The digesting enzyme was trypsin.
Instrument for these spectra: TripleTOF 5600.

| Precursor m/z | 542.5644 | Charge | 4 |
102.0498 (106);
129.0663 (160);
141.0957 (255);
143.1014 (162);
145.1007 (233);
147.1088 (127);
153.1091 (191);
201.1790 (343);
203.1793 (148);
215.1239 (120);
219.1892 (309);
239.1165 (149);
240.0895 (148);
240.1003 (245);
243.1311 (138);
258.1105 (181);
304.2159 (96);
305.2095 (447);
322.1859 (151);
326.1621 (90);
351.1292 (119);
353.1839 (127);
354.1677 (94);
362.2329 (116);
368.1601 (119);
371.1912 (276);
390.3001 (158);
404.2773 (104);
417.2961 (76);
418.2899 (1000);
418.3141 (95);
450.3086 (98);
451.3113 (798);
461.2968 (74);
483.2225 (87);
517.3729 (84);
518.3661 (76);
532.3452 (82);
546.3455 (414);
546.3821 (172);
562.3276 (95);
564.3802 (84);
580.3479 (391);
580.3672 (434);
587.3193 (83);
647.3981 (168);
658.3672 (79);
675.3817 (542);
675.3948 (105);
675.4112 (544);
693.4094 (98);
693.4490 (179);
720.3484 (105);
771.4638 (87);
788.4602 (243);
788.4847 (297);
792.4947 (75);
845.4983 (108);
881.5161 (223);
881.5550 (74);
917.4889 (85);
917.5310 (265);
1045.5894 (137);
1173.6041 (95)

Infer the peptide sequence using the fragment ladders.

The 4+ precursor ion, m/z 542.5644, has neutral mass 2166.228 Da.

The y series goes from the C-terminus, and its starting value is water plus a proton (19.018):
y1 451.3113: +432.2935 = K(+304.21)
y2 580.3672: +129.0559 = E
y3 693.4490: +113.0818 = L/I
y5 881.5161: +188.0671 = a mass that would fit G + M, or S + T
How far from the last y ion to MH+? 1285.72 = a gap (residues unknown)

b ladder, read from the N-terminal end, beginning with a proton (1.007):
b1 418.2899: +417.2826 = L/I with the terminal +304.21
b2 546.3455: +128.0556 = Q
b3 675.3948: +129.0493 = E
b4 788.4847: +113.0899 = L/I
b5 917.5310: +129.0463 = E
b6 1045.5894: +128.0584 = Q

Between the cleavages of b 1045.5894 and y 881.5161, by the precursor mass: 241.14 = a mass that would fit L/I + Q

Partial sequence: [+304.2054]-LQELEQ[gap 241.14][gap 188.0671]LEK[+304.2054]. I and L are not distinguished.

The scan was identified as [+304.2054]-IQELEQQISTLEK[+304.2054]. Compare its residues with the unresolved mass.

241.14: QI, 241.143 by calculation
188.0671: ST, 188.080 by calculation
Whole peptide: calculated 2166.236 Da, measured 2166.228.

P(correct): 99%
Ions assigned: 353.18: int(QEL-H2O) | 371.19: int(QEL) | 390.30: a1 | 418.29: b1 | 451.31: y1 | 518.37: a2 | 546.35: b2 | 580.37: y2 | 647.40: a3 | 658.37: b3-NH3 | 675.39: b3 | 693.45: y3 | 771.46: b4-NH3 | 788.48: b4 | 881.52: y5 | 917.53: b5 | 1045.59: b6